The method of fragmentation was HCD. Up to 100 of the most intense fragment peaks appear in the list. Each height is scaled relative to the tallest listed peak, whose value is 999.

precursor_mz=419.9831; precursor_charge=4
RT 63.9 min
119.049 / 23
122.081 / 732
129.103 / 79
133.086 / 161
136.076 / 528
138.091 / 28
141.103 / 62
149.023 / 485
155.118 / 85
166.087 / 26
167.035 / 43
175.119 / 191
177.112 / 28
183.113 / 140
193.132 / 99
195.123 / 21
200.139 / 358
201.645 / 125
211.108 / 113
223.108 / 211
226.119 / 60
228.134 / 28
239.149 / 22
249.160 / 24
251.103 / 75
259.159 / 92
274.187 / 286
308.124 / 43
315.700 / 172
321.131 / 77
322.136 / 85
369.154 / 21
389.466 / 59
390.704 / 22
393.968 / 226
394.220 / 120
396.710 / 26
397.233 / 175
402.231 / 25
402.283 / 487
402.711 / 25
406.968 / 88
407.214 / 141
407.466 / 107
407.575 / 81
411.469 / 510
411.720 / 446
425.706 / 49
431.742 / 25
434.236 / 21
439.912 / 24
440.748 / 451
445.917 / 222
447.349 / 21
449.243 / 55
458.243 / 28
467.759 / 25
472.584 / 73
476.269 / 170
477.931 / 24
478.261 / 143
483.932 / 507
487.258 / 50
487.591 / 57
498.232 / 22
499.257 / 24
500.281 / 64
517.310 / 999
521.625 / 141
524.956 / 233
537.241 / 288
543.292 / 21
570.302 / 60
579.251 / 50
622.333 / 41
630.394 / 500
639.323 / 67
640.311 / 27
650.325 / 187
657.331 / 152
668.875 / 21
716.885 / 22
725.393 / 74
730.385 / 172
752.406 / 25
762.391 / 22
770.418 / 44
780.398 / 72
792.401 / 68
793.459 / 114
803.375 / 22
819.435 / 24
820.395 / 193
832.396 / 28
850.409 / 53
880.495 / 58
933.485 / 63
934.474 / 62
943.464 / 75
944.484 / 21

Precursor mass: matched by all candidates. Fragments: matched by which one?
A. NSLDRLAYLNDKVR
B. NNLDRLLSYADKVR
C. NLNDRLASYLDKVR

Chosen: C (NLNDRLASYLDKVR).

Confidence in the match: very strong
Fragment annotation: y4 (517.310), immonium Y (136.076), y12(3+) (483.932), y5 (630.394), y3 (402.283), y7(2+) (440.748), a2 (200.139), y2 (274.187), y11(3+) (445.917), int(SY-CO) (223.108), y1 (175.119), y6(2+) (397.233), y5(2+) (315.700), y8(2+) (476.269), y13(3+) (521.625), y3(2+) (201.645), y6 (793.459), b2-NH3 (211.108), y3-NH3(2+) (193.132), y4(2+) (259.159), y10(3+) (407.575), int(SY) (251.103), y12(2+) (725.393), b7-NH3 (780.398), y4-NH3 (500.281), y7 (880.495), b2 (228.134), y7-H2O(2+) (431.742), b7-NH3(2+) (390.704), y12-NH3(2+) (716.885)